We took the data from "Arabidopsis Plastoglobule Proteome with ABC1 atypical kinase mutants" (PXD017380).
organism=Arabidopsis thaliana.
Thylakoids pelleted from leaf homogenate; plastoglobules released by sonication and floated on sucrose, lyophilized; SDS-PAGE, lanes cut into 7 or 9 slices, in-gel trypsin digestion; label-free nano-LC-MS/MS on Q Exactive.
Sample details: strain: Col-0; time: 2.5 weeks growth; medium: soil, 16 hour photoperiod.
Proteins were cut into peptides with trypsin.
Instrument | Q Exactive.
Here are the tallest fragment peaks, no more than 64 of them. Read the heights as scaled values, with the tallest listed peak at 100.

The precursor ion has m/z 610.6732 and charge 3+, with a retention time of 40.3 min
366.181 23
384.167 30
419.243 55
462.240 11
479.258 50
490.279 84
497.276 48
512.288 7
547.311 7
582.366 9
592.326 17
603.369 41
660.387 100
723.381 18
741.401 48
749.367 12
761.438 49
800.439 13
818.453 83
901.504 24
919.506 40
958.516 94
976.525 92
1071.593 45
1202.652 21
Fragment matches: 419.243 y3 | 490.279 y4 | 603.369 y5 | 660.387 y6 | 761.438 y7 | 818.453 y8 | 919.506 y9 | 976.525 y10 | 497.276 b5 | 741.401 b7 | 800.439 y8-H2O | 901.504 y9-H2O | 958.516 y10-H2O | 1071.593 y11-H2O | 1202.652 y12-H2O | 366.181 b4-H2O | 479.258 b5-H2O
First choice: PNATIIMLGTGTGIAPFR, very strong, 99%
Modifications: none
Molecular formula: C82H136N22O23S
Calculated mass: 1828.9869 Da
Error: +5.9 ppm
Cleavages seen: 10 of 17
Precursor neutral mass: 1828.998 Da
Peptide ends: one end was not made by the enzyme